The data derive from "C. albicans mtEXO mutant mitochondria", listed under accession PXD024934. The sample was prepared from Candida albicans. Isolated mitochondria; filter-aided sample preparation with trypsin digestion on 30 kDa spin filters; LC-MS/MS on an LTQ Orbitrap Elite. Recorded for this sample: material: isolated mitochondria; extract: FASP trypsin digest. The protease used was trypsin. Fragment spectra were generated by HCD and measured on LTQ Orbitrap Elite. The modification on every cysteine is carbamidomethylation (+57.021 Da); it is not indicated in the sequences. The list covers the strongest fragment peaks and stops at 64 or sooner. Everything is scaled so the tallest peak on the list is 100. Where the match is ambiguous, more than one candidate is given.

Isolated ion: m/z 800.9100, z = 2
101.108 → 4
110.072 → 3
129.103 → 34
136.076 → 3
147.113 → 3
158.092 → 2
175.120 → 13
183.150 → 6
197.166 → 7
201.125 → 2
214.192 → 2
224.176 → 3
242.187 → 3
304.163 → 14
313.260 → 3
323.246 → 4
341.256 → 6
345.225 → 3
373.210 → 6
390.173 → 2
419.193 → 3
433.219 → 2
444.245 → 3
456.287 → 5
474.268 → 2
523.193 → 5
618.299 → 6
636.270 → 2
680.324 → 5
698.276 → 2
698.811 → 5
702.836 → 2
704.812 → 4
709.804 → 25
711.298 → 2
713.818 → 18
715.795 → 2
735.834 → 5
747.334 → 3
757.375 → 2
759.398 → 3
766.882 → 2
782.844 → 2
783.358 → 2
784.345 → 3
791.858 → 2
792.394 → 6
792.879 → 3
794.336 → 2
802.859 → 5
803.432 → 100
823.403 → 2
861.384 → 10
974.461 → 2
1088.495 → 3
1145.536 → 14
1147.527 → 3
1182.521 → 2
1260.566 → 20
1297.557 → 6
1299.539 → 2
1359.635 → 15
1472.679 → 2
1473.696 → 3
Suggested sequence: KIVN[+0.9840]GNINEGQSGNR
Probability: 99%
Competing matches: none
PTMs: deamidation on N4
Molecular formula: C64H109N23O25
Error: +5.6 ppm
Share of listed intensity explained: 29%
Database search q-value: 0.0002
Source protein: Oxysterol-binding protein related protein (OSH2, A0A1D8PE79)
Position in protein: 1156-1170
Observed mass: 1599.805 Da
Stretches of unproven order: K1-I2, G5-N6, G10-Q11, S12-N14
Annotated peaks:
| m/z | ion |
|---|---|
| 1260.566 | y12+ |
| 1359.635 | y13+ |
| 1145.536 | y11+ |
| 175.120 | y1+ |
| 861.384 | y8+ |
| 618.299 | y6+ |
| 792.394 | prec-NH3++ |
| 341.256 | b3+ |
| 680.324 | y13++ |
| 456.287 | b4+ |
| 101.108 | a1+ |
| 323.246 | b3-H2O+ |
| 747.334 | y7+ |
| 224.176 | b2-H2O+ |
| 313.260 | a3+ |
| 242.187 | b2+ |
| 433.219 | y4+ |
| 974.461 | y9+ |
| 214.192 | a2+ |
| 158.092 | y1-NH3+ |